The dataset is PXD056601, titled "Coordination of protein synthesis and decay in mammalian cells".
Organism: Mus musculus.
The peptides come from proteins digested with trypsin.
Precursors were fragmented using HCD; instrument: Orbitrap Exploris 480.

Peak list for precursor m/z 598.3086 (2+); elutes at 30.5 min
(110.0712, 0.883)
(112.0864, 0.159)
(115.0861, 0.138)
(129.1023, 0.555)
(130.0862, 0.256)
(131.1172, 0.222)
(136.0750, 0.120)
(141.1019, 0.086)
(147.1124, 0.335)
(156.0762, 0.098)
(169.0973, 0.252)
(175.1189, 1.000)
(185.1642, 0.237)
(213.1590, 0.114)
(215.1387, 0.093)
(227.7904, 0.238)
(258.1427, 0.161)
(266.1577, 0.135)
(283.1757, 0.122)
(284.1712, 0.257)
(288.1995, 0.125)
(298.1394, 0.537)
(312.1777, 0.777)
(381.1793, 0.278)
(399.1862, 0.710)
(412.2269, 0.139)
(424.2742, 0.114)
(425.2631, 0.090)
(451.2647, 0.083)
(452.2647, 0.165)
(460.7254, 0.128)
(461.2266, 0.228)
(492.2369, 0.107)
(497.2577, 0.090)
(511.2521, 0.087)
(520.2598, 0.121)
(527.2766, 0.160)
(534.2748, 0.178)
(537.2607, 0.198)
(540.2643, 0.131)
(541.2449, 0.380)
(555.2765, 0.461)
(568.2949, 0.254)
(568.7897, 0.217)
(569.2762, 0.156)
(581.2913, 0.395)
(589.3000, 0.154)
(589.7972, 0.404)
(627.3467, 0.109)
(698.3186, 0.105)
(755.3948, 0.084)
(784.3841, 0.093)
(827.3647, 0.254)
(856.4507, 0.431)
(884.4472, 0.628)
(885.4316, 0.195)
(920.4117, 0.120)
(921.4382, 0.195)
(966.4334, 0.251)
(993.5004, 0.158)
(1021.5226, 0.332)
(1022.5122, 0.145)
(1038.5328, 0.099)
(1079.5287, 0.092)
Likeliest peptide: VLREEQEHR (0.90)
Modified residues: none | Molecular formula: C49H82N18O17 | Mass error: -6.6 ppm | Share of listed intensity explained: 39% | Cleavages seen: 7 of 8 | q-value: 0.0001 | Species: Mus musculus
Ion assignments: y1 at 175.1189, imm H at 110.0712, y2 at 312.1777, b7 at 884.4472, a7 at 856.4507, prec-NH3^2 at 589.7972, y6 at 827.3647, y7-NH3 at 966.4334, a2 at 185.1642, imm R-NH3 at 112.0864, y4 at 569.2762, prec-H2O^2 at 589.3000, y8-NH3^2 at 540.2643, b2 at 213.1590, b5 at 627.3467, y7^2 at 492.2369, y5 at 698.3186, y8-NH3 at 1079.5287, b8^2 at 511.2521, b6 at 755.3948